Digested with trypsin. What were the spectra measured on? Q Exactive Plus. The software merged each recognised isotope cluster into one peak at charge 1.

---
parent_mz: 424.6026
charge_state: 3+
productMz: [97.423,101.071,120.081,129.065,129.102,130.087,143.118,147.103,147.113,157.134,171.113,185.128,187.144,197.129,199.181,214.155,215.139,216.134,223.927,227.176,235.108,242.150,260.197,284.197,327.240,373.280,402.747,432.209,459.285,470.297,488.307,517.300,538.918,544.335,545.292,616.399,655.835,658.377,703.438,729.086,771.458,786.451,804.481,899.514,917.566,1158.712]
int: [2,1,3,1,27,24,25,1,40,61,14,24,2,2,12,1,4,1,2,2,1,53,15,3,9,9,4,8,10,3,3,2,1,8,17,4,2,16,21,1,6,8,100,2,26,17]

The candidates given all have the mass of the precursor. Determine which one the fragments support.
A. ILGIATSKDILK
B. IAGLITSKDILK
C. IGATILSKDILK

Option: B; peptide: IAGLITSKDILK.

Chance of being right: 0.99
Fragment annotation:
internal-AG-28	101.071
internal-AG	129.065
y1-18	129.102
y1-17	130.087
internal-GL-28	143.118
y1	147.113
a2	157.134
internal-GL	171.113
b2	185.128
y3^2	187.144
internal-IT-18	197.129
internal-LI-28	199.181
a3	214.155
internal-IT	215.139
internal-SK	216.134
internal-LI	227.176
b3	242.150
y2	260.197
internal-GLI	284.197
y3	373.280
y7^2	402.747
internal-TSKD	432.209
y8^2	459.285
y4-18	470.297
y4	488.307
y10^2	544.335
y5	616.399
y6	703.438
y7	804.481
b9	899.514
y8	917.566
y11	1158.712